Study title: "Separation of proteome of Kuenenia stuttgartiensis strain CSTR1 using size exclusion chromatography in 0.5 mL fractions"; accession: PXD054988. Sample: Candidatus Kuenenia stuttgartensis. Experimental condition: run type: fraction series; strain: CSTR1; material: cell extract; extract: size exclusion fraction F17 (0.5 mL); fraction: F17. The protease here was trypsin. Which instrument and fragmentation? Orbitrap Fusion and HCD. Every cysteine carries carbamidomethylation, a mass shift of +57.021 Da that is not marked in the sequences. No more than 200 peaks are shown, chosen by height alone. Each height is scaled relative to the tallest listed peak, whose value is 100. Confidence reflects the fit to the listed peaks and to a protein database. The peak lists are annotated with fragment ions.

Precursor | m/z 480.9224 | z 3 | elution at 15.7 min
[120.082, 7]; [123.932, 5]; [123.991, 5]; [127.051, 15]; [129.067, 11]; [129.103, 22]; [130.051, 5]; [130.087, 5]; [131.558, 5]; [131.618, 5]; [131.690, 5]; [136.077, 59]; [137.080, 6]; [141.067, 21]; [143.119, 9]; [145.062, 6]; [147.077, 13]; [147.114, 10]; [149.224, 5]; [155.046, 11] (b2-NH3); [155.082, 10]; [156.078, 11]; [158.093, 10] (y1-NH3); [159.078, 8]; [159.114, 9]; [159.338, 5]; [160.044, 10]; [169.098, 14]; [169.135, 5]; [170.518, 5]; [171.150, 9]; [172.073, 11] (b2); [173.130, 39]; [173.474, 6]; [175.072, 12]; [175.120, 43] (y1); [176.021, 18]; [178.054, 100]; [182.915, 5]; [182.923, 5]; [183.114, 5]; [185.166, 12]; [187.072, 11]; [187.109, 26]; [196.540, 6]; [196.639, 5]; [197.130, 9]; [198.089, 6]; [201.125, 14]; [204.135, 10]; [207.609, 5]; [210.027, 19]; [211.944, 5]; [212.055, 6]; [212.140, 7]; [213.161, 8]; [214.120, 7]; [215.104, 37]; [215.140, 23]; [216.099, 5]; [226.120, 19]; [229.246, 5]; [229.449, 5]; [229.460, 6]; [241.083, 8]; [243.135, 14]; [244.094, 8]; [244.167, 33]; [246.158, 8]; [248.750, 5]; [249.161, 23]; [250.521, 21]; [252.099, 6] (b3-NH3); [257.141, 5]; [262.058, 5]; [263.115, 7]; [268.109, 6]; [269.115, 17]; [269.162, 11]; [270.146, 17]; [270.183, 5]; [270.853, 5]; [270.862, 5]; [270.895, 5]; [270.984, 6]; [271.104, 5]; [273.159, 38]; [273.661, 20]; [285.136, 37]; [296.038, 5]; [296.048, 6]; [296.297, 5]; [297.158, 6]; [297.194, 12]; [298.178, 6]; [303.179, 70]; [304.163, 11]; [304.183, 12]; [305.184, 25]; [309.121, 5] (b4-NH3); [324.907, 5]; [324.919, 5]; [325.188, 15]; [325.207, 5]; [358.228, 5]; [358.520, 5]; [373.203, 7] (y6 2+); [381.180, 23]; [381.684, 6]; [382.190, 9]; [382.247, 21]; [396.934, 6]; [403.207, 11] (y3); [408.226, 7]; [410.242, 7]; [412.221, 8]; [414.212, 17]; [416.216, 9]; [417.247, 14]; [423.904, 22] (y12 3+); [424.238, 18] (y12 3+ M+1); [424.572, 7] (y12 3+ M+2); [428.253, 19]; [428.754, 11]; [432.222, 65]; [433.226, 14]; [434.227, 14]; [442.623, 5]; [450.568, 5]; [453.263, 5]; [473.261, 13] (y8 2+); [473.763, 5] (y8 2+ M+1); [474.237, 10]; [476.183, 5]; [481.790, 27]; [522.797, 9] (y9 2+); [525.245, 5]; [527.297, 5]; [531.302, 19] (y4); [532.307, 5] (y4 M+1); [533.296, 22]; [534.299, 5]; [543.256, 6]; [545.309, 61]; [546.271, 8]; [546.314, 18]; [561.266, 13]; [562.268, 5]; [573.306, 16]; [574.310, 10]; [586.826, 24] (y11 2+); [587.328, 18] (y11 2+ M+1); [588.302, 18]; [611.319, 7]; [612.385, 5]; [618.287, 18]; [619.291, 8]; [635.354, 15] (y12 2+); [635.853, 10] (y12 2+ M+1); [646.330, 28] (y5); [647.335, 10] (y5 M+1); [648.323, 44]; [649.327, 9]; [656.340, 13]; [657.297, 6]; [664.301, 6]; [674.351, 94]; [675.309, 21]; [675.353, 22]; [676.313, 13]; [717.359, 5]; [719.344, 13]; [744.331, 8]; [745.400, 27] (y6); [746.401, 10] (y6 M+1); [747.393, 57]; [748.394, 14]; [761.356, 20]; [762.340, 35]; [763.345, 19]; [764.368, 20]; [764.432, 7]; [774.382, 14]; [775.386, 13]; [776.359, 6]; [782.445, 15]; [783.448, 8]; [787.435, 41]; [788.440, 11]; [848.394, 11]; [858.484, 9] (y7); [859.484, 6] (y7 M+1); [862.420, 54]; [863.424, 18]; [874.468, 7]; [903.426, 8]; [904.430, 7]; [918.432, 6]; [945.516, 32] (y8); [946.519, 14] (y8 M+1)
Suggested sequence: GNPGAVSIVDKNNR
Confidence: strong, 90%
Chemical formula: C59H101N21O21 | Error: -1.9 ppm | Measured neutral mass: 1439.745 Da | Residues the ladder does not order: G1-N2, G4-A5